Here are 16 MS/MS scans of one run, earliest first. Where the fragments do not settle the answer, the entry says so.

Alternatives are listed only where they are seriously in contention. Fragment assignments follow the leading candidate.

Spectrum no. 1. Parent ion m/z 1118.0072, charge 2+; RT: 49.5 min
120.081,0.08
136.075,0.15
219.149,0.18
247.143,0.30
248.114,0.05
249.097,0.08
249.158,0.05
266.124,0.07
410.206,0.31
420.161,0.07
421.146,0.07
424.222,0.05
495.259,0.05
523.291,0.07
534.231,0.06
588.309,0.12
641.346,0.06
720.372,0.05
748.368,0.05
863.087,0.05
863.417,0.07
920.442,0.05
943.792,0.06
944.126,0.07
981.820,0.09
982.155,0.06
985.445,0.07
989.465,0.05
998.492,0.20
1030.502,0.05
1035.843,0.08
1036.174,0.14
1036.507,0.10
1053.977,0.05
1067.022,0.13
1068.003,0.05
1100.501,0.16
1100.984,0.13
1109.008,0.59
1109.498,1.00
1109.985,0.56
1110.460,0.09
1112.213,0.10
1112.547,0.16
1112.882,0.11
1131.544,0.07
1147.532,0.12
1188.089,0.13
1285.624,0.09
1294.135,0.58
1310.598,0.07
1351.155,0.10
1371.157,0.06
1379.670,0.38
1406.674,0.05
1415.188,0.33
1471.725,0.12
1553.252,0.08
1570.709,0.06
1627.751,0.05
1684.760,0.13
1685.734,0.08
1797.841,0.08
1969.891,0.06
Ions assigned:
136.075: immonium Y
248.114: b2-H2O+
249.097: b2-NH3+
266.124: b2+
420.161: b4-H2O+
421.146: b4-NH3+
534.231: b5-NH3+
588.309: y6+
985.445: y20++
989.465: y10+
1053.977: y21++
1109.008: parent-H2O++
1109.498: parent-NH3++
1147.532: y12+
1310.598: y13+
1570.709: y15+
1627.751: y16+
1684.760: y17+
1797.841: y18+
1969.891: y20+
Best candidate: QHGN[Deamidated]IGGPYYGTNTADTGTGPR, probability 85%
Modified residues: deamidation on N4; Formula: C94H139N29O35; Theoretical neutral mass: 2233.9988 Da; Error: +0.5 ppm

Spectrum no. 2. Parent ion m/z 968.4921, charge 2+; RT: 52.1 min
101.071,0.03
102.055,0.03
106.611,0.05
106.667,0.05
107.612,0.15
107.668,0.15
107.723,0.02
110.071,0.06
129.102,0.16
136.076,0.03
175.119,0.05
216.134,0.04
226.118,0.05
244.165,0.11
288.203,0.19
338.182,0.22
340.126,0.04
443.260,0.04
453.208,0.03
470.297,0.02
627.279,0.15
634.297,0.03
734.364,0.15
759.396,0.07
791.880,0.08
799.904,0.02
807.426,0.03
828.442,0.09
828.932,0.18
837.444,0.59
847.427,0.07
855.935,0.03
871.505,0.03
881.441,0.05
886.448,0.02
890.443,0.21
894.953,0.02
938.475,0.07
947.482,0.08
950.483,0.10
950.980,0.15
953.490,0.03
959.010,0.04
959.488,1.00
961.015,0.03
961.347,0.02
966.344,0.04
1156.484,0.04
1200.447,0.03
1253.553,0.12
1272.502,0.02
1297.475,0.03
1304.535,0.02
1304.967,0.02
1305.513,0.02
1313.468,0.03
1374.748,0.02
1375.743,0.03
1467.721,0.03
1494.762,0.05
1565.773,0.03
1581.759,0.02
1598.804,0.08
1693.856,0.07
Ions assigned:
101.071: immonium Q
136.076: immonium Y
175.119: y1+
226.118: internal PQ
338.182: y2+
453.208: y3+
634.297: b5+
799.904: b13++
828.442: y13-H2O++
828.932: y13-NH3++
837.444: y13++
881.441: b14++
886.448: y14-NH3++
894.953: y14++
959.488: parent-H2O++
1581.759: b13-NH3+
1598.804: b13+
Best candidate: FN[Deamidated]QRSPQLQNLRDYR, probability 80%

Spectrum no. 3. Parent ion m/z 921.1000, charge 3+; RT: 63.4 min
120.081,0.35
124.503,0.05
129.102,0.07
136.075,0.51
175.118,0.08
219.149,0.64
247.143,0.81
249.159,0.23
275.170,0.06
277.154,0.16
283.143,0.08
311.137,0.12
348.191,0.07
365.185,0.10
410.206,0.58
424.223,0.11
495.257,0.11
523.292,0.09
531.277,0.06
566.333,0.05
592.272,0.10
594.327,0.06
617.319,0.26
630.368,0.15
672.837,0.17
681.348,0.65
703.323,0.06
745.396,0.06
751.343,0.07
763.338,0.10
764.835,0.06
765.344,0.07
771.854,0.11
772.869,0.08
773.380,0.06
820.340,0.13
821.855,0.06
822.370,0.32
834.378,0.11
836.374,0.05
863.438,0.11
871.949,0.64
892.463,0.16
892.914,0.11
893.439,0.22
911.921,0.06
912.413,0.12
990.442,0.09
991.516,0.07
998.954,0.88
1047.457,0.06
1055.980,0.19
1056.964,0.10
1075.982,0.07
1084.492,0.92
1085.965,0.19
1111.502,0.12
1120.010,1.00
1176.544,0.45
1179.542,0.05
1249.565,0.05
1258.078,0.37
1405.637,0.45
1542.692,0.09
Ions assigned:
120.081: immonium F
129.102: y1-H2O+
136.075: immonium Y
219.149: a2+
247.143: b2+
249.159: internal YL-CO
275.170: y2+
277.154: internal YL
283.143: internal FY-CO
311.137: internal FY
348.191: internal YLA
410.206: b3+
424.223: internal FYL
495.257: internal FYLA
523.292: b4+
566.333: a5+
592.272: internal PDIEH
594.327: b5+
703.323: y11++
763.338: y12-NH3++
771.854: y12++
836.374: y13++
892.914: y14++
990.442: y16-NH3++
998.954: y16++
1047.457: y17-NH3++
1055.980: y17++
1075.982: y18-NH3++
1084.492: y18++
1111.502: y19-NH3++
1120.010: y19++
1176.544: y20++
1179.542: y9+
1249.565: y21-NH3++
1258.078: y21++
1405.637: y11+
1542.692: y12+
Best candidate: VFYLAGNPDIEHPETM[Dioxidation]QQQQQQK, probability 85%
Modified residues: dioxidation on M16; Formula: C119H181N33O41S; Theoretical neutral mass: 2760.2813 Da; Error: -1.1 ppm

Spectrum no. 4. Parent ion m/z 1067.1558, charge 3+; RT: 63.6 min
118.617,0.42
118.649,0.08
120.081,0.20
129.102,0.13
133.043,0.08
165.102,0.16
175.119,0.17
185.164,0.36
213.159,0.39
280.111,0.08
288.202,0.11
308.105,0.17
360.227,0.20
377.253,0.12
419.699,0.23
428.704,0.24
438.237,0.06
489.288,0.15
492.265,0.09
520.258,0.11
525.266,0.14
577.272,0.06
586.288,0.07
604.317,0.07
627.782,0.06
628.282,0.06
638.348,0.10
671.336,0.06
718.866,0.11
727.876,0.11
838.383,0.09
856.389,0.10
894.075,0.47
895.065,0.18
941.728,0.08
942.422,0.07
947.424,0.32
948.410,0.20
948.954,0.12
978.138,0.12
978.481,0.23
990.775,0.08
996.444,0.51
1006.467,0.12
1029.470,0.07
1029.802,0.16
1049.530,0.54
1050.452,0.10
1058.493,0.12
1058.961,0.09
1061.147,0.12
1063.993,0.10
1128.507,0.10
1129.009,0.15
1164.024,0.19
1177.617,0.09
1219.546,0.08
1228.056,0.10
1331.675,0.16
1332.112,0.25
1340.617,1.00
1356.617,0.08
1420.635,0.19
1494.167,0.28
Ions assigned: -
Best candidate: not identified

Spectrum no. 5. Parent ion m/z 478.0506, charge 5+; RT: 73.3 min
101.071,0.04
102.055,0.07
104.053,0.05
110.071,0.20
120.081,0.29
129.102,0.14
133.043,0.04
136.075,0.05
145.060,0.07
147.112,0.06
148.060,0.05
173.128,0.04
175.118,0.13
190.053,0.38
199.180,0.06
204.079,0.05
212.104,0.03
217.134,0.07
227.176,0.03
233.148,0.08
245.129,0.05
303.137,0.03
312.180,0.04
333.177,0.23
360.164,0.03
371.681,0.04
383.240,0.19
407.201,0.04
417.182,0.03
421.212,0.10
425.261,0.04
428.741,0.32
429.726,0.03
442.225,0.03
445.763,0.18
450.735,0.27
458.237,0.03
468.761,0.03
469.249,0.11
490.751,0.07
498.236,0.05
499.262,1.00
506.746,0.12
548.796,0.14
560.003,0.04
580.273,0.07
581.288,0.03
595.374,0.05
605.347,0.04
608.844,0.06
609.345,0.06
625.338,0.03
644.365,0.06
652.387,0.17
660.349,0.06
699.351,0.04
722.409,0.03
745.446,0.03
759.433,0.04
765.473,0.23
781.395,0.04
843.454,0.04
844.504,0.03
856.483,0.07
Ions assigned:
101.071: a1+
102.055: immonium E
120.081: immonium F
175.118: y1+
333.177: y8+++
442.225: y7-NH3++
450.735: y7++
490.751: y8-NH3++
499.262: y8++
506.746: b9-H2O++
548.796: y9++
Best candidate: QVKNNN[Deamidated]PFSFLVPPQESQRR, probability 25% or QVKNN[Deamidated]NPFSFLVPPQESQRR, probability 25% or QVKN[Deamidated]NNPFSFLVPPQESQRR, probability 25% or Q[Deamidated]VKNNNPFSFLVPPQESQRR, probability 15%
Positional isomers that this scan does not fully resolve.

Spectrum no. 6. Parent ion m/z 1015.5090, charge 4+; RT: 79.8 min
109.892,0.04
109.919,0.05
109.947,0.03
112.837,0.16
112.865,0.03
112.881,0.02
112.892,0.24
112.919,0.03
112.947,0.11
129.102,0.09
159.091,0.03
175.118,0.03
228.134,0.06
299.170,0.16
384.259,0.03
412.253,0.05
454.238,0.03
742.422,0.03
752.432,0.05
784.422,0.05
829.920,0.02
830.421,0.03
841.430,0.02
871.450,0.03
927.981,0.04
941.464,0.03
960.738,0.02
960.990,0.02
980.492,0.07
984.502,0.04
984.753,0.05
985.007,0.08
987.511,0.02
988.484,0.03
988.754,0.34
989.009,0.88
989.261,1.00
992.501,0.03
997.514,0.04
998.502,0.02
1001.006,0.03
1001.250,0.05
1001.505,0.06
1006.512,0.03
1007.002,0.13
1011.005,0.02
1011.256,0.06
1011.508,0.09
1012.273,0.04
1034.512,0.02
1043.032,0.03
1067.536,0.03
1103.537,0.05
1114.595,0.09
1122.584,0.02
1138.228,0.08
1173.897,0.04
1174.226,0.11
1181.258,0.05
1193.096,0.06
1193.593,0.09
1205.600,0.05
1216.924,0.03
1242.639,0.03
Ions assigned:
159.091: immonium W
175.118: y1+
228.134: b2+
299.170: b3+
384.259: a4+
412.253: b4+
752.432: b7+
829.920: y15++
830.421: y15++ 13C
871.450: b16++
927.981: b17++
984.502: b26+++
992.501: b18++
1011.005: parent-H2O++++
1011.256: parent-NH3++++
1011.508: parent-NH3++++ 13C
1034.512: b19-NH3++
1043.032: b19++
1173.897: y31+++
1174.226: y31+++ 13C
1205.600: y11+
Best candidate: LNALKPDNRIESEGGFIETW[Oxidation]NPNNKPFQC[Carbamidomethyl]AGVALSR, probability 30% or LNALKPDNRIESEGGFIETWNP[Oxidation]NNKPFQC[Carbamidomethyl]AGVALSR, probability 10%
Positional isomers that this scan does not fully resolve.

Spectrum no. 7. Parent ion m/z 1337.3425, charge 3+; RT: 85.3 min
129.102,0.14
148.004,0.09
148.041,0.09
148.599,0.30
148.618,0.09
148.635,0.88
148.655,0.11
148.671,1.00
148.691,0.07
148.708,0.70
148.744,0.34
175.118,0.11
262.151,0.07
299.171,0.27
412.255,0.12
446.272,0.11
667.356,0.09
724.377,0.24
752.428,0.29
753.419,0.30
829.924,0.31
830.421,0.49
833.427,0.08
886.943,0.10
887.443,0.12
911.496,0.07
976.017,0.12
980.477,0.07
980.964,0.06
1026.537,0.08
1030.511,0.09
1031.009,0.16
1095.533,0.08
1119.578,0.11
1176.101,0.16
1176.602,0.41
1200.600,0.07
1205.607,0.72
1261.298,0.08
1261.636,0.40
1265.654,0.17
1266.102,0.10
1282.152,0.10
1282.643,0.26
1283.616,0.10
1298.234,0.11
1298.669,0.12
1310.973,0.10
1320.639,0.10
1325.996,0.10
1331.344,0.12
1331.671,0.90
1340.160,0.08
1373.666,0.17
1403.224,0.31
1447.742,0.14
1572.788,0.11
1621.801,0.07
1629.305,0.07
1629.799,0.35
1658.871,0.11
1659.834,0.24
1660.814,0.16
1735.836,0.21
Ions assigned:
175.118: y1+
262.151: y2+
299.171: b3+
412.255: b4+
446.272: y4+
667.356: y12++
724.377: y13++
752.428: b7+
830.421: y15++
833.427: y8+
887.443: y16++
980.477: y17++
1031.009: y18++
1095.533: y19++
1176.101: b21++
1176.602: b21++ 13C
1205.607: y11+
1261.636: y34+++
1282.152: b23++
1282.643: b23++ 13C
1331.344: parent-H2O+++
1331.671: parent-NH3+++
1373.666: y25++
1403.224: b25++
1447.742: y13+
1572.788: y28++
1629.799: y29++
1659.834: y15+
1660.814: b29-NH3++
1735.836: y31++
Best candidate: LNALKPDNRIESEGGLIETWNPN[Deamidated]NKPFQC[Carbamidomethyl]AGVALSR, probability 90%
Modified residues: deamidation on N23 and carbamidomethylation on C29; Formula: C174H277N51O56S; Theoretical neutral mass: 4009.0116 Da; Error: -1.5 ppm

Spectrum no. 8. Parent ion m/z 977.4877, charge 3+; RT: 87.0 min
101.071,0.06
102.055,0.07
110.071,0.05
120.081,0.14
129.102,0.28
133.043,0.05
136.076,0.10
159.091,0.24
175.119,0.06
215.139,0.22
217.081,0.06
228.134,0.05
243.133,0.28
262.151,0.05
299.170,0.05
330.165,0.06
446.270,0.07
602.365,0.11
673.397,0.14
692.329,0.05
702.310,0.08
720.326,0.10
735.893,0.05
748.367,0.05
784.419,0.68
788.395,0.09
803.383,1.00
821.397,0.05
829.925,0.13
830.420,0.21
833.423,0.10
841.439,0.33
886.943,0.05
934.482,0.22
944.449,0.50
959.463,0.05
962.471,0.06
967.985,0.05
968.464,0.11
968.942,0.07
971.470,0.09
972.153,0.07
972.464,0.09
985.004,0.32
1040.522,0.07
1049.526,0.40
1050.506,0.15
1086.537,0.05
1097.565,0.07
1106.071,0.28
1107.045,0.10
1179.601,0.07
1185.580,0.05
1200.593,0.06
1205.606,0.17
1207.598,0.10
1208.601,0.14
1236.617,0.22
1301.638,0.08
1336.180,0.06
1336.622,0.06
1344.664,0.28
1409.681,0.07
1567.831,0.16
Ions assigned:
101.071: immonium Q
102.055: immonium E
120.081: immonium F
159.091: immonium W
175.119: y1+
215.139: a2+
228.134: internal GGL
243.133: b2+
262.151: y2+
299.170: internal AGVA
330.165: b3+
446.270: y4+
602.365: y6+
673.397: y7+
1179.601: y21++
1236.617: y23++
1344.664: y25++
Best candidate: IESEGGLIETWNPNNKPFQCAGVALSR, probability 90%
Modified residues: none; Formula: C128H200N36O41S; Theoretical neutral mass: 2929.4392 Da; Error: +0.7 ppm

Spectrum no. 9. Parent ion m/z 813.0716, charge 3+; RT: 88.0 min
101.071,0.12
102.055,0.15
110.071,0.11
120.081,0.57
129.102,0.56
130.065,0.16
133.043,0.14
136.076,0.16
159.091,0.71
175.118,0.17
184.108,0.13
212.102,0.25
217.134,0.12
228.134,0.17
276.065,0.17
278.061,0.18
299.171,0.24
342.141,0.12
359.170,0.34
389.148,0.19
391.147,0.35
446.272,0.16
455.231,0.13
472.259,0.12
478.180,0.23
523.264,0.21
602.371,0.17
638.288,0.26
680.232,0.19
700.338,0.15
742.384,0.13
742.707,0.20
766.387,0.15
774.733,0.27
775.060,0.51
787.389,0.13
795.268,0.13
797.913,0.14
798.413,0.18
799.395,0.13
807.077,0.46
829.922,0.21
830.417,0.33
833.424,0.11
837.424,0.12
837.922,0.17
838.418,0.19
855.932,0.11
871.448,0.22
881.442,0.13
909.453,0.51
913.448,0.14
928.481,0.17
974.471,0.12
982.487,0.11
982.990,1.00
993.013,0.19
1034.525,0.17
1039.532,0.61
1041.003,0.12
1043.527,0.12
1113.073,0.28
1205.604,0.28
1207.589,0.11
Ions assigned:
101.071: immonium Q
102.055: immonium E
120.081: immonium F
136.076: immonium Y
175.118: y1+
184.108: a2+
212.102: b2+
342.141: b3-NH3+
359.170: b3+
455.231: b4-NH3+
472.259: b4+
523.264: y4+
638.288: y5+
742.384: y18+++
766.387: y6+
774.733: y19+++
775.060: y19+++ 13C
807.077: parent-NH3+++
837.424: y13++
837.922: y13++ 13C
838.418: y13++ 13C2
909.453: y15++
913.448: y7+
974.471: y16-NH3++
982.990: y16++
1039.532: y17++
1113.073: y18++
Best candidate: NPFLFGSNRFETLFKN[Deamidated]QYGR via the M+1 peak, probability 90%
Modified residues: deamidation on N16; Formula: C113H162N30O31; Theoretical neutral mass: 2435.2022 Da

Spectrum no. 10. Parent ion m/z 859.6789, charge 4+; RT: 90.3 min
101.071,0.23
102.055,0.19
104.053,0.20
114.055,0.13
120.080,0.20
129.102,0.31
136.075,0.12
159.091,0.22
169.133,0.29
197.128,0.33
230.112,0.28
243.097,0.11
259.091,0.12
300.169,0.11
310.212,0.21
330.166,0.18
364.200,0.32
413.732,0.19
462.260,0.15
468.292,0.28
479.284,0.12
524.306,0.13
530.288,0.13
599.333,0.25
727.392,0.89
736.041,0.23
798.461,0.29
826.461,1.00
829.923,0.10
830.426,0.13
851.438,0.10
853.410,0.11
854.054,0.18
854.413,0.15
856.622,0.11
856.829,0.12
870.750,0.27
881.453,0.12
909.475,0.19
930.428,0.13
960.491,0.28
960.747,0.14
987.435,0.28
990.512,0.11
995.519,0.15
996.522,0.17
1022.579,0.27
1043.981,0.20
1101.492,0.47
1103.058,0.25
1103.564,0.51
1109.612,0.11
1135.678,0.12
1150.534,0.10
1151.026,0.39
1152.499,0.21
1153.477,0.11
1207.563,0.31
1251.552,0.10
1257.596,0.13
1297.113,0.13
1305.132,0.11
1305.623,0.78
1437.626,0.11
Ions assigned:
101.071: immonium Q
102.055: immonium E
104.053: immonium M
129.102: y1-H2O+
136.075: immonium Y
159.091: immonium W
169.133: internal VP-CO
197.128: internal VP
300.169: b5++
310.212: internal PVL
364.200: b6++
413.732: b7++
462.260: b8++
468.292: b4+
524.306: internal PVLVD
599.333: b5+
727.392: b6+
798.461: a7+
826.461: b7+
870.750: y22+++
987.435: y16++
1022.579: b9+
1043.981: y17++
1101.492: y18++
1135.678: b10+
1151.026: y19++
1207.563: y20++
1251.552: y10+
1297.113: y22-NH3++
1305.623: y22++
1437.626: y11+
Best candidate: RTPLMQVPVLVDLN[Deamidated]GNHLWVNC[Carbamidomethyl]EQHYSSK, probability 75% or RTPLMQVPVLVDLNGN[Deamidated]HLWVNC[Carbamidomethyl]EQHYSSK, probability 15%
Positional isomers that this scan does not fully resolve.

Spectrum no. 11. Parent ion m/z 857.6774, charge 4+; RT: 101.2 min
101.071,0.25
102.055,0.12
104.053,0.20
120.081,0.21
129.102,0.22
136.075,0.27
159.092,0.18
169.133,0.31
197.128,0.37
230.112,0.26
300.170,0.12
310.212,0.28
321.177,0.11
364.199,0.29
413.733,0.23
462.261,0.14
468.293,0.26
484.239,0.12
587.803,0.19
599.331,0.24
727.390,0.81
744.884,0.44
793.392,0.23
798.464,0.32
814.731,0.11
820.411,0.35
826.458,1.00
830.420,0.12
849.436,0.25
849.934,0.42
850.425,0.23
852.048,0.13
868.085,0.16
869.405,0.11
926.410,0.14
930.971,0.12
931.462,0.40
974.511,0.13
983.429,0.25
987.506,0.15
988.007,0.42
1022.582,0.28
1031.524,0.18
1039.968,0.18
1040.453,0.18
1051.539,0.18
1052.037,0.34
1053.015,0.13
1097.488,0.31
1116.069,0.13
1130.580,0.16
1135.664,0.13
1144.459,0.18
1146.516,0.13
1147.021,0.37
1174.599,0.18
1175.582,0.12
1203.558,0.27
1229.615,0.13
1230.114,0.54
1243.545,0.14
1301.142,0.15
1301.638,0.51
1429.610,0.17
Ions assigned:
101.071: immonium Q
102.055: immonium E
104.053: immonium M
129.102: y1-H2O+
136.075: immonium Y
159.092: immonium W
169.133: internal VP-CO
197.128: internal VP
300.170: b5++
310.212: internal PVL
321.177: y3+
364.199: b6++
413.733: b7++
462.261: b8++
468.293: b4+
484.239: y4+
599.331: b5+
727.390: b6+
793.392: y27++++
798.464: a7+
826.458: b7+
868.085: y22+++
869.405: y7+
983.429: y16++
1022.582: b9+
1039.968: y17++
1097.488: y18++
1135.664: b10+
1144.459: y9+
1147.021: y19++
1203.558: y20++
1243.545: y10+
1301.638: y22++
1429.610: y11+
Best candidate: RTPLMQVPVLVDLN[Deamidated]GNHLWVN[Deamidated]C[Carbamidomethyl]EQQYSSK, probability 50% or RTPLMQVPVLVDLNGN[Deamidated]HLWVN[Deamidated]C[Carbamidomethyl]EQQYSSK, probability 40%
Positional isomers that this scan does not fully resolve.

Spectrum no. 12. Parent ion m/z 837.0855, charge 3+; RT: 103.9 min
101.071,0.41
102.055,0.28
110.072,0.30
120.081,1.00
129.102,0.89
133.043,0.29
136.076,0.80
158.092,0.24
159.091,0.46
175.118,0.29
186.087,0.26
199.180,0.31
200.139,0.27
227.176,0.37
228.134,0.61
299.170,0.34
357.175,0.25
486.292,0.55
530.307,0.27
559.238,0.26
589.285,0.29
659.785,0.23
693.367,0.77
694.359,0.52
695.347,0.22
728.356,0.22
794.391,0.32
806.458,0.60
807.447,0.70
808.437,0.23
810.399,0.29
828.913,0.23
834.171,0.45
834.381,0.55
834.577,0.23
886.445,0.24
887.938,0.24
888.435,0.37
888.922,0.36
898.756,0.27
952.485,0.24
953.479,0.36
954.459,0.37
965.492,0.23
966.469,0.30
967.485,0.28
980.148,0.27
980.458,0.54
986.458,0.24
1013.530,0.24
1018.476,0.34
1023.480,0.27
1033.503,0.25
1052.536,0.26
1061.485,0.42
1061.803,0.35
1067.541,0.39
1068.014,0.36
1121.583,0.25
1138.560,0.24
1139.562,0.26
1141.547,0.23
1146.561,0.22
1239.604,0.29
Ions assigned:
110.072: immonium H
120.081: immonium F
136.076: immonium Y
158.092: a2+
175.118: y1+
186.087: b2+
299.170: internal LNA
530.307: y5+
693.367: y6+
806.458: y7+
965.492: y17++
1139.562: b10-CH4SO+
Best candidate: NAM[Oxidation]FVPHYNLNANSIIYALNGR via the M+1 peak, probability 45%

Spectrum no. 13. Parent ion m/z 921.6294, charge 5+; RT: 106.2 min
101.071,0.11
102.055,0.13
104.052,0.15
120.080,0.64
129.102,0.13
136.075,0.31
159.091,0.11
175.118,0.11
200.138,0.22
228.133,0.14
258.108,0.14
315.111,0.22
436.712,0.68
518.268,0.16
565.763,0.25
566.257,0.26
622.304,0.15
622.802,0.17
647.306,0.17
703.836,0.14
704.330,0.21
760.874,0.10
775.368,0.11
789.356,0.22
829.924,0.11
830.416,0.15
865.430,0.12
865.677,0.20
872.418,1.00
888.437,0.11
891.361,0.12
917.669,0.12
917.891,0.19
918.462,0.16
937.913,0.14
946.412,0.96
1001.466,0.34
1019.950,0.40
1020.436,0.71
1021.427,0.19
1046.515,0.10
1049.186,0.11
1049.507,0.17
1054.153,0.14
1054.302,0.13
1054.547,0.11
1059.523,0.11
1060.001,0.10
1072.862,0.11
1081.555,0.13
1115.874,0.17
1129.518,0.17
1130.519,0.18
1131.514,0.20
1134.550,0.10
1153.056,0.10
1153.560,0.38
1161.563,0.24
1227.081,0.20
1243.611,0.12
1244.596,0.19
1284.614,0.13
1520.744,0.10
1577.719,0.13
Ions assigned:
101.071: immonium Q
102.055: immonium E
104.052: immonium M
120.080: immonium F
136.075: immonium Y
175.118: y1+
258.108: internal QE
315.111: internal PGC[Carbamidomethyl]
436.712: y7++
518.268: y4+
565.763: b10++
622.304: b11++
622.802: b11++ 13C
647.306: y5+
703.836: b12++
775.368: y6+
789.356: y13++
872.418: y7+
888.437: b15++
937.913: y16-NH3++
946.412: y16++
1001.466: b9+
1019.950: y17++
1059.523: b19++
1129.518: y9+
1130.519: b10+
1131.514: b10+ 13C
1153.056: b21-NH3++
1161.563: b21++
1227.081: b22++
1243.611: b11+
1577.719: y13+
Best candidate: RPSYTNGPQEIYIQQGN[Deamidated]GIFGMIFPGC[Carbamidomethyl]PSTYQEPQESQQR, probability 75% or RPSYTN[Deamidated]GPQEIYIQQGNGIFGMIFPGC[Carbamidomethyl]PSTYQEPQESQQR, probability 10%
Positional isomers that this scan does not fully resolve.

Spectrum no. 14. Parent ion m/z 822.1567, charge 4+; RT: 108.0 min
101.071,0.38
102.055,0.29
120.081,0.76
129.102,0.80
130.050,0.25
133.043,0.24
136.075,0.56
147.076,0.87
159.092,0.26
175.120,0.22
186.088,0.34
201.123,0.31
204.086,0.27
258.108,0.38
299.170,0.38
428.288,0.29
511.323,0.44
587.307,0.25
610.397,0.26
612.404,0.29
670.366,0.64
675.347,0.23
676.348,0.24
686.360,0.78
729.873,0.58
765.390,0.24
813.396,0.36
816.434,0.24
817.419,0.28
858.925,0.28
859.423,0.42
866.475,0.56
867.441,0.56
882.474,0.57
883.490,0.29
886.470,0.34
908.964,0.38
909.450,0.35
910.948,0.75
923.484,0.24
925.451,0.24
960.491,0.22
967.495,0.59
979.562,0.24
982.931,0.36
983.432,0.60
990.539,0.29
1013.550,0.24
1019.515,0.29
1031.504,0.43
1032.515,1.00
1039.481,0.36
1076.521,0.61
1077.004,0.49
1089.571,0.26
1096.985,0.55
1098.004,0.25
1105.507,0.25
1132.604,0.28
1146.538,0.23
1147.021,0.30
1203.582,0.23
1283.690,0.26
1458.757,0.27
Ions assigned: -
Best candidate: unidentified

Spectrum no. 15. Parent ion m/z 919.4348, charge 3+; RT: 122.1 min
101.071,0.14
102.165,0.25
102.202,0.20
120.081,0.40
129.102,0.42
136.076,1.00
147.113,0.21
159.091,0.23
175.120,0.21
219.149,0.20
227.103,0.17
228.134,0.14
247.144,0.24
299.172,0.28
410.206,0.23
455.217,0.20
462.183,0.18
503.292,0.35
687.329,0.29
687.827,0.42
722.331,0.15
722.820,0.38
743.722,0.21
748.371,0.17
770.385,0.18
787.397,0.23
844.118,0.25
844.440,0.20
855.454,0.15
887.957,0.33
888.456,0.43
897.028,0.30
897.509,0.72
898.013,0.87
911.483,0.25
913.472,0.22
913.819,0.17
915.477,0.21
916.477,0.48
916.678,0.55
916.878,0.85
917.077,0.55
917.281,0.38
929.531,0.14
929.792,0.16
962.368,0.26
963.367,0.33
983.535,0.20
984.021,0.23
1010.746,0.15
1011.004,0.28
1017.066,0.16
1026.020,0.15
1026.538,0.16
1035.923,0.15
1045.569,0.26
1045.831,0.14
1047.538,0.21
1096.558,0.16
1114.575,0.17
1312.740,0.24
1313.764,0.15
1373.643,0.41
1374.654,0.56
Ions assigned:
101.071: immonium Q
120.081: immonium F
129.102: y1-H2O+
136.076: immonium Y
147.113: y1+
219.149: a2+
247.144: b2+
410.206: b3+
687.329: y11++
687.827: y11++ 13C
748.371: b7-H2O+
770.385: y6-NH3+
787.397: y6+
915.477: y7+
1373.643: y11+
1374.654: y11+ 13C
Best candidate: VFYLAGN[Deamidated]PDIEYPETMQQQQQQK, probability 35% or VFYLAGNPDIEYPETMQQQQQQK via the M+1 peak, probability 20%

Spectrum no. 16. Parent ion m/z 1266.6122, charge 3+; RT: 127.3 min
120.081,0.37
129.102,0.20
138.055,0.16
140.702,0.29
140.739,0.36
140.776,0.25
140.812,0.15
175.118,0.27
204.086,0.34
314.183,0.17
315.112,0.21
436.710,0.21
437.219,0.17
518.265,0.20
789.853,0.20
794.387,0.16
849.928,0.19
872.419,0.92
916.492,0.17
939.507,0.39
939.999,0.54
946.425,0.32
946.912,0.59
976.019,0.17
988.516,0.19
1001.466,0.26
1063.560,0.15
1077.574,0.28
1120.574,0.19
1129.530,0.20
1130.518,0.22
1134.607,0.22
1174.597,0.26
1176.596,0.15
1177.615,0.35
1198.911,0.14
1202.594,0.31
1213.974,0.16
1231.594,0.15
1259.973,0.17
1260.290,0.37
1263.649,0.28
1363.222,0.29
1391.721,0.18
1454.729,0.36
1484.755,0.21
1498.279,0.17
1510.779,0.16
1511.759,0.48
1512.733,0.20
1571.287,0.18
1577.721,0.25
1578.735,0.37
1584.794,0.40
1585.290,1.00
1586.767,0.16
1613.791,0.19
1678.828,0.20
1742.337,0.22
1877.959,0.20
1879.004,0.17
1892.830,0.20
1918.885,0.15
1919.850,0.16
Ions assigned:
120.081: immonium F
175.118: y1+
314.183: b3+
916.492: y8+
939.507: y16++
1063.560: y9+
1120.574: y20++
1134.607: y10+
1260.290: parent-H2O+++
1263.649: y11+
1363.222: y25++
1391.721: y12+
1484.755: y27++
1613.791: y29++
1742.337: y31++
1877.959: y16+
1919.850: b18+
Best candidate: GKQQEEENEGSN[Deamidated]ILSGFAPEFLKEAFGVNMQIVR via the M+1 peak, probability 80%

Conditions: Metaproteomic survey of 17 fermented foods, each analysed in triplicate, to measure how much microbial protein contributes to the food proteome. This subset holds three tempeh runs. Recorded for this sample: material: tempeh; extract: SDS lysate, S-Trap tryptic peptides. The enzyme used for digestion was trypsin. Fragmentation was carried out by HCD, with Orbitrap Exploris 480 as the instrument.